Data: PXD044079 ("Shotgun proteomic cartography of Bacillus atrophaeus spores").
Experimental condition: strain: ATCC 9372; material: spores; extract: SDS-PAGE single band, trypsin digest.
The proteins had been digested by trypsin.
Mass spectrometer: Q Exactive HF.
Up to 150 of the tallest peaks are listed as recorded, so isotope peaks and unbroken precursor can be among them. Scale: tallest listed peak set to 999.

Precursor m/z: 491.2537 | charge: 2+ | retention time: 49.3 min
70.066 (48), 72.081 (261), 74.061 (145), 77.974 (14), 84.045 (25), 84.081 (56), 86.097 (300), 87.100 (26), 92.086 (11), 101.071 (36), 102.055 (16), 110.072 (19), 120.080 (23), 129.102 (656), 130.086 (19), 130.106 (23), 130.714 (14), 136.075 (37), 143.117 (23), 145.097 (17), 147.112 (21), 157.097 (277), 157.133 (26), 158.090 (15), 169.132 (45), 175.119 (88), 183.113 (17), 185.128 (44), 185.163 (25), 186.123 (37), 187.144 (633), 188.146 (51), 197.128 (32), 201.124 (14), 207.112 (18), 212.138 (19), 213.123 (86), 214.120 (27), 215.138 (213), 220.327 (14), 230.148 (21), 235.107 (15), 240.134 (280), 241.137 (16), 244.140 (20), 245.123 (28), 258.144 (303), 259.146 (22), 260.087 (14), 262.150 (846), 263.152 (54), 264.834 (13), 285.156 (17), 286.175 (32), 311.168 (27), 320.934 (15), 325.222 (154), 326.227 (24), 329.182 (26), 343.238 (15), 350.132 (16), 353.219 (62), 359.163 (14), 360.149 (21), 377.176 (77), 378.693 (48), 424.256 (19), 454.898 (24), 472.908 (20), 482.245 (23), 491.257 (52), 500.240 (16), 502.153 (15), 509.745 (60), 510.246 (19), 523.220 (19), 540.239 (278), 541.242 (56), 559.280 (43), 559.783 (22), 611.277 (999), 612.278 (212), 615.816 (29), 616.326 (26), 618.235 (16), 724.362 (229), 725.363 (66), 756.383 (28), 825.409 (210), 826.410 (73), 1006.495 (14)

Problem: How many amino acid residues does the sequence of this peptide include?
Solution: It contains 9 residues.

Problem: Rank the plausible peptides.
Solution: GVTIAYDSR
Posterior probability: 99%
Next best: none close

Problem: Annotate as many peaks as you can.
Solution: 175.119 = y1+; 262.150 = y2+; 377.176 = y3+; 540.239 = y4+; 611.277 = y5+; 724.362 = y6+; 825.409 = y7+; 157.097 = b2+; 258.144 = b3+; 158.090 = y1-NH3+; 244.140 = y2-H2O+; 245.123 = y2-NH3+; 359.163 = y3-H2O+; 360.149 = y3-NH3+; 240.134 = b3-H2O+; 353.219 = b4-H2O+; 424.256 = b5-H2O+; 129.102 = a2+; 230.148 = a3+; 482.245 = precursor-H2O++; 157.133 = internal IA-CO; 183.113 = internal VT-H2O; 185.128 = internal IA; 187.144 = internal TI-CO; 197.128 = internal TI-H2O; 201.124 = internal VT; 207.112 = internal AY-CO; 215.138 = internal TI; 235.107 = internal AY; 286.175 = internal TIA; 350.132 = internal AYD; 72.081 = imm V; 74.061 = imm T; 86.097 = imm L/I; 136.075 = imm Y; 87.100 = imm L/I 13C; 130.106 = a2+ 13C; 188.146 = internal TI-CO 13C; 241.137 = b3-H2O+ 13C; 259.146 = b3+ 13C; 263.152 = y2+ 13C; 541.242 = y4+ 13C; 612.278 = y5+ 13C; 725.363 = y6+ 13C; 826.410 = y7+ 13C